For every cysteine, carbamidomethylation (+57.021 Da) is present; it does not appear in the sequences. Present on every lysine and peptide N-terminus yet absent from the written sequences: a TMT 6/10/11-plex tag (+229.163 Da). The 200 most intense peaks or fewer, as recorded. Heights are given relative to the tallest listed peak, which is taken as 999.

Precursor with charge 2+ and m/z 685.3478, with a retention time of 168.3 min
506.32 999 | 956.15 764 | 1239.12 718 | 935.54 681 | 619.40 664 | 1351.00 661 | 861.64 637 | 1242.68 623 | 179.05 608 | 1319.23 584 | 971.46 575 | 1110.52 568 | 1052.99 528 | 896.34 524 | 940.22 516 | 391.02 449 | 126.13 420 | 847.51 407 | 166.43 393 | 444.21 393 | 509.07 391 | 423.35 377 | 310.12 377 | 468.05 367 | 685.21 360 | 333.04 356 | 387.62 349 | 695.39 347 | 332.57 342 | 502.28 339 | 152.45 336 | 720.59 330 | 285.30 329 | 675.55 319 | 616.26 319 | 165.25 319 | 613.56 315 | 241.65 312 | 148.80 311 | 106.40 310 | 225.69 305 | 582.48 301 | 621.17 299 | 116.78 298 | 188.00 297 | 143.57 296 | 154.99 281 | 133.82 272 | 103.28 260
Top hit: YLLIDQDTC (high)
Mods: only the fixed ones
Molecular formula: C57[13C]4H97N12[15N]O20S
Calculated mass: 1368.6798 Da
Mass error: +0.9 ppm
Explained intensity: 16%
Cleavages seen: 4 of 8
Source protein: EF-hand domain-containing protein (MGAL_10B022822, A0A8B6HUJ9)
Residues: 371-379
Measured neutral mass: 1368.681 Da
Order not fixed by the main ion series: Y1-L2, I4-D5, Q6-T8
Identified fragments:
tag reporter	126.13
y1+	179.05
b2+	506.32
b3+	619.40
y5-NH3+	621.17
b5+	847.51

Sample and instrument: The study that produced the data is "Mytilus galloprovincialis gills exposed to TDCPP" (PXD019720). The sample material stems from Mytilus galloprovincialis. Sample conditions: run type: fraction series; material: gills; mixed conditions: control, solvent control (acetone) and TDCPP 10 µg/L at 7 and 28 days; extract: high pH reversed-phase peptide fraction; fraction: fraction 3. Protease used: trypsin. MS instrument: LTQ Orbitrap Elite.